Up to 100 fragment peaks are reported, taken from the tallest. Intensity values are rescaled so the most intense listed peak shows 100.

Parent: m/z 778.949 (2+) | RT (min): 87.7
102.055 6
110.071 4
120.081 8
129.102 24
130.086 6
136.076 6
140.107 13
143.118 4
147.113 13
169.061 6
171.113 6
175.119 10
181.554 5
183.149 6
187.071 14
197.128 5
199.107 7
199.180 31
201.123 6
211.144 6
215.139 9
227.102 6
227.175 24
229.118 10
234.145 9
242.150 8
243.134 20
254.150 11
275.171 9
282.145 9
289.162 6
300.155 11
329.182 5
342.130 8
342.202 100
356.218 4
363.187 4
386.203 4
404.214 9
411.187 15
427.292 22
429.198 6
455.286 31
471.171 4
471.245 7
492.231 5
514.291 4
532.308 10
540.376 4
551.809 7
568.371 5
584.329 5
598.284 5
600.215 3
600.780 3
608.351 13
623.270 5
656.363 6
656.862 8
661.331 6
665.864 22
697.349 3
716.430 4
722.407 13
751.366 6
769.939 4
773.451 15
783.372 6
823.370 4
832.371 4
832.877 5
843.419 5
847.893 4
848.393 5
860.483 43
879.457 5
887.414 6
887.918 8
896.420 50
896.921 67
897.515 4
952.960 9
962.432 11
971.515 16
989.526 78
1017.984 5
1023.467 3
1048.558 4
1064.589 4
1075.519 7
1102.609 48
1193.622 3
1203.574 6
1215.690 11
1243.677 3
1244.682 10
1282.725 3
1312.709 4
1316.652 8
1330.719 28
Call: ILDLIESGK(+56.03)KEGAK (0.90)
Modified residues: propionylation on K9
Share of listed intensity explained: 60%
Protein match: Aldehyde dehydrogenase 1A1 (ALDH1A1, P00352)
Protein's organism: Homo sapiens
Observed mass: 1555.883 Da
Residues whose order the peaks leave open: G12-A13
Annotation: imm. E (102.055) | y1-H2O+ (129.102) | y1-NH3+ (130.086) | y1+ (147.113) | internal EG-H2O (169.061) | internal EG (187.071) | a2+ (199.180) | y2-NH3+ (201.123) | internal IE-CO (215.139) | b2+ (227.175) | internal LD (229.118) | internal GK(+56.03) (242.150) | internal IE (243.134) | y3+ (275.171) | internal SGK(+56.03) (329.182) | b3+ (342.202) | internal LIE (356.218) | y4-H2O+ (386.203) | y4+ (404.214) | a4+ (427.292) | b4+ (455.286) | internal DLIE (471.245) | y5+ (532.308) | a5+ (540.376) | y10++ (551.809) | b5+ (568.371) | y11++ (608.351) | y12-H2O++ (656.862) | y12++ (665.864) | y6+ (716.430) | y13++ (722.407) | prec-H2O++ (769.939) | y7+ (773.451) | y8+ (860.483) | y9-H2O+ (971.515) | y9+ (989.526) | y10+ (1102.609) | y11+ (1215.690) | b11+ (1282.725) | y12-H2O+ (1312.709) | y12+ (1330.719)

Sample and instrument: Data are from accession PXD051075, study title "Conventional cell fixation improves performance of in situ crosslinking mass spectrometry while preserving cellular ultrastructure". Species in the dataset: Escherichia coli and Homo sapiens. Experimental condition: strain: A549; material: cells; treatment: no fixation; dose: 1 mM labeling reagent; time: 30 min labeling; medium: Ham's F-12K with 10% FBS. Protease used: trypsin. Fragmentation: HCD; instrument: Orbitrap Eclipse.